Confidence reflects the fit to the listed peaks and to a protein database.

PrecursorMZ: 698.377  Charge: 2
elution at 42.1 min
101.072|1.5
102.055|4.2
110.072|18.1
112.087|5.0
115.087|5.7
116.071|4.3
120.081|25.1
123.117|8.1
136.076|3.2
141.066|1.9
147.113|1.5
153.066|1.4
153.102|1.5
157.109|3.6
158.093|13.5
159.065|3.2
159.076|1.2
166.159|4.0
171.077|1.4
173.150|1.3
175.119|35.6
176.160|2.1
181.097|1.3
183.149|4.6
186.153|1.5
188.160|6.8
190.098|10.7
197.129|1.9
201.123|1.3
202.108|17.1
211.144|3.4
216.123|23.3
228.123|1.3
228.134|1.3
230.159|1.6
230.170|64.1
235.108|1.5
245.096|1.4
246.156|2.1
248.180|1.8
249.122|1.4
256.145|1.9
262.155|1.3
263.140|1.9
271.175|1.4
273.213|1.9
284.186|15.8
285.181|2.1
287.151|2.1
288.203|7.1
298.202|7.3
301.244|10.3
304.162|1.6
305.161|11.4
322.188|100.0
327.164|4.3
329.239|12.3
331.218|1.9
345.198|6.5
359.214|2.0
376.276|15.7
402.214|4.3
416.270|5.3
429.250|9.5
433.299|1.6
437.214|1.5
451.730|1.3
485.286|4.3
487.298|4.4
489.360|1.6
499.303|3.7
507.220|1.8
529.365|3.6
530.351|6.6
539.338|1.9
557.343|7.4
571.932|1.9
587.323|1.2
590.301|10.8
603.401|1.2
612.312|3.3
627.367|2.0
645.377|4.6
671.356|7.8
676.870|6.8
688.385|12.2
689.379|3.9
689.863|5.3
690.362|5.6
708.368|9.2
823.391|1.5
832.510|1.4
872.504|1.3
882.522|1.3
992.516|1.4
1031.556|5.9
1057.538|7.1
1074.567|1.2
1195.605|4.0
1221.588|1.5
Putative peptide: [TMT6plex]-VSR[Deamidated]DIASDFR
Reliability: 0.80
Other possibilities: n/a
Neutral mass: 1394.739 Da
Ions assigned: imm(R-NH3) 112.087, imm(F) 120.081, int AS-H2O 141.066, y1-H2O+ 157.109, y1-NH3+ 158.093, int AS 159.076, y1+ 175.119, intact tag 230.170, a1+ 301.244, y2-NH3+ 305.161, y2+ 322.188, b1+ 329.239, b2+ 416.270, y3+ 437.214, y4-NH3+ 507.220, b4-NH3+ 671.356, b4+ 688.385, prec-NH3++ 689.863, y6-H2O+ 690.362, y6+ 708.368, y7+ 823.391, b6+ 872.504, b8-NH3+ 1057.538, b8+ 1074.567

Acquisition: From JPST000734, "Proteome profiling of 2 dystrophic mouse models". Sample species: Mus musculus. Enzymatic digestion was performed using trypsin. Precursors were fragmented using HCD; instrument: Q Exactive.